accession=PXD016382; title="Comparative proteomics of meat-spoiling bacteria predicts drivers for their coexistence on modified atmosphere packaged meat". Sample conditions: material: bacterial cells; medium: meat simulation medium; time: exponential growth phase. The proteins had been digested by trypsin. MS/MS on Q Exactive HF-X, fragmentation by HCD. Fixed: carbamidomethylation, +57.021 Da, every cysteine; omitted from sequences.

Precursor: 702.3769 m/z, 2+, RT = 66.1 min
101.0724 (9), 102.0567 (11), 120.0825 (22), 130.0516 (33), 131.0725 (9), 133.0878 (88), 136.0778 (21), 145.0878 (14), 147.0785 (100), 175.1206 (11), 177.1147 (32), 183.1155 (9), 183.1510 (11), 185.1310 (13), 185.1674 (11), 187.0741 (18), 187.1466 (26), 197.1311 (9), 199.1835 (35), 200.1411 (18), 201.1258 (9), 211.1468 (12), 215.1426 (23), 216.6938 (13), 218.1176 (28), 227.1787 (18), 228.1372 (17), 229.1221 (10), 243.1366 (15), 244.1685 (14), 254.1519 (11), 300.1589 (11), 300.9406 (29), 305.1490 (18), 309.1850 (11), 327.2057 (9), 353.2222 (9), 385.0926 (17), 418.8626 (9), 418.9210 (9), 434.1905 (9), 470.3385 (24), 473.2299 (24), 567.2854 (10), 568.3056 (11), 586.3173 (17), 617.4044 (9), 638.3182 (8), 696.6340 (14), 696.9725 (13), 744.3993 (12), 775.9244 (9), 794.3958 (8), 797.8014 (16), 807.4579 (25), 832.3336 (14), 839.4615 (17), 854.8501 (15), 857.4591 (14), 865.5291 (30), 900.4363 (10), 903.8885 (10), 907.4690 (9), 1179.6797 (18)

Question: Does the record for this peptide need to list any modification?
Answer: No modification to report.

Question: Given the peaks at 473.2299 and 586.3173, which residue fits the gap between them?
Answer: The step is 113.0874; leucine or isoleucine (L/I) has residue mass 113.0841 and matches it.

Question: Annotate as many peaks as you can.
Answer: Imm-Q = 101.0724, Imm-E = 102.0567, y1-NH3 = 130.0516, y1 = 147.0785, a2 = 187.1466, b2-H2O = 197.1311, b2 = 215.1426, y2 = 218.1176, y3 = 305.1490, y4 = 434.1905, b4 = 473.2299, b5-H2O = 568.3056, b5 = 586.3173, b8-H2O = 839.4615, b8 = 857.4591

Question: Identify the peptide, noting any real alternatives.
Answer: TLEEIVTALESAQ - very strong

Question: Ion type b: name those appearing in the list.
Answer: b2, b4, b5 and b8.

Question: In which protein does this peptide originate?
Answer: FAD-dependent oxidoreductase (MX635_02485, A0AAW8R738, Carnobacterium divergens), residues 549 to 561; the same sequence is also encoded elsewhere (other genes: 1).

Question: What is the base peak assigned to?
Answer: m/z 147.0785, ion y1, the last residue (Q), charge 1+.

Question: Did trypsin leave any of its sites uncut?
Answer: Zero.